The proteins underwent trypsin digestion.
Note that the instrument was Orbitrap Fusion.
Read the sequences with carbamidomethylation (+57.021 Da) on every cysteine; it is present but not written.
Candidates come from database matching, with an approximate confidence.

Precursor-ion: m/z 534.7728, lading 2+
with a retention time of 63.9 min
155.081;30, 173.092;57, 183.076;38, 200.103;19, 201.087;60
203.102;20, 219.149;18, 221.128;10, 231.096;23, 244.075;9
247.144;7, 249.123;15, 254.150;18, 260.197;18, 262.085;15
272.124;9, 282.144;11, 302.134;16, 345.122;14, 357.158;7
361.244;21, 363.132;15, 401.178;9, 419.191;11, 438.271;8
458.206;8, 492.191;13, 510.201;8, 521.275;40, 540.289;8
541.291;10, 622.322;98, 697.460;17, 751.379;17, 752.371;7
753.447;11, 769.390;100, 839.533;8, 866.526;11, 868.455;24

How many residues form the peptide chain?
A total of 9 residues.

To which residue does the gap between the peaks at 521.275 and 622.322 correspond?
The spacing of 101.047 matches threonine (T), whose residue mass is 101.048.

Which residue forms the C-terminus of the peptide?
Lysine, written K.

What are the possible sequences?
EAVFTCTIK
Estimated probability: 99%
Alternatives: -

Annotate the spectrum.
y2 at 260.197; y3 at 361.244; y4 at 521.275; y5 at 622.322; y6 at 769.390; y7 at 868.455; b2 at 201.087; y6-H2O at 751.379; y6-NH3 at 752.371; b2-H2O at 183.076; b3-H2O at 282.144; a2 at 173.092; int. VF-CO at 219.149; int. FT-CO at 221.128; int. TC-H2O at 244.075; int. VF at 247.144; int. FT at 249.123; int. TC at 262.085; int. TCT-H2O at 345.122; int. TCT at 363.132; int. FTCT at 510.201

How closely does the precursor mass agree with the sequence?
Error in ppm: -1.0 (calculated m/z 534.7733).

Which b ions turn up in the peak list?
b2.

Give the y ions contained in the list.
y2, y3, y4, y5, y6 and y7.